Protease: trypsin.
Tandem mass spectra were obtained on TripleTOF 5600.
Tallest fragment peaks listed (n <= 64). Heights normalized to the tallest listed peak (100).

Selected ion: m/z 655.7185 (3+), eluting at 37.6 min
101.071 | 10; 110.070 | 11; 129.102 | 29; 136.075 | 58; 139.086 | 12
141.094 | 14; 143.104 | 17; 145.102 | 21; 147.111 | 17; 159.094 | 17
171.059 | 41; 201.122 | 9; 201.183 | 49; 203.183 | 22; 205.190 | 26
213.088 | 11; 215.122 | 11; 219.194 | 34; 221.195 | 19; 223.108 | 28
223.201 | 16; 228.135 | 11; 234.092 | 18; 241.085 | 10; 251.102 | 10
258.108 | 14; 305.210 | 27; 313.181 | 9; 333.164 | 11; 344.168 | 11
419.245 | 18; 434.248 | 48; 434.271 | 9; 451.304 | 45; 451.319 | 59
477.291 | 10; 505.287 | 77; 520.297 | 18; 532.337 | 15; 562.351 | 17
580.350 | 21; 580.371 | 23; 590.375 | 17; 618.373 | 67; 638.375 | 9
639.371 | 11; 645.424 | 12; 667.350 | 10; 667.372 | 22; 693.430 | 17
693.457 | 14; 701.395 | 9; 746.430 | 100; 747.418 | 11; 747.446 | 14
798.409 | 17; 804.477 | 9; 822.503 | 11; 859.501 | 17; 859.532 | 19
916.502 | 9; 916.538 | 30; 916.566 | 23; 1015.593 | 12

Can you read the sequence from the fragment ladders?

The neutral mass calculated from the precursor m/z 655.7185 and charge 3+ is 1964.134 Da.

y series from the C-terminal end, starting value H2O + H+ (19.018):
y1 451.319: +432.301 = K(+304.21)
y2 580.371: +129.052 = E
y3 693.457: +113.086 = L/I
y4 822.503: +129.046 = E
Taking the last y ion from MH+ leaves 1142.64 = an unread stretch

Start at 1.007 (a proton) and follow the b series from the N-terminus:
b1 434.248: +433.241 = E with the terminal +304.21
b2 505.287: +71.039 = A
b3 618.373: +113.086 = L/I
b4 746.430: +128.057 = Q
b5 859.532: +113.102 = L/I
b6 916.538: +57.006 = G
b7 1015.593: +99.055 = V

b 1015.593 plus y 822.503 differs from the neutral mass plus two protons by 128.05 = Q

Sequence matched: [iTRAQ8plex]-EALQLGVQELEK[iTRAQ8plex] (theoretical mass 1964.140 Da). Telling L from I takes more than these masses.

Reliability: 99%
Fragment matches: 451.319: y(1) +K[iTRAQ8plex], 580.371: y(2) +E, 693.457: y(3) +L, 822.503: y(4) +E, 434.248: b(1) +[iTRAQ8plex]-E, 505.287: b(2) +A, 618.373: b(3) +L, 746.430: b(4) +Q, 859.532: b(5) +L, 916.538: b(6) +G, 1015.593: b(7) +V, 562.351: y(2)-H2O, 804.477: y(4)-H2O, 477.291: a(2), 590.375: a(3), 101.071: Q immonium, 305.210: intact tag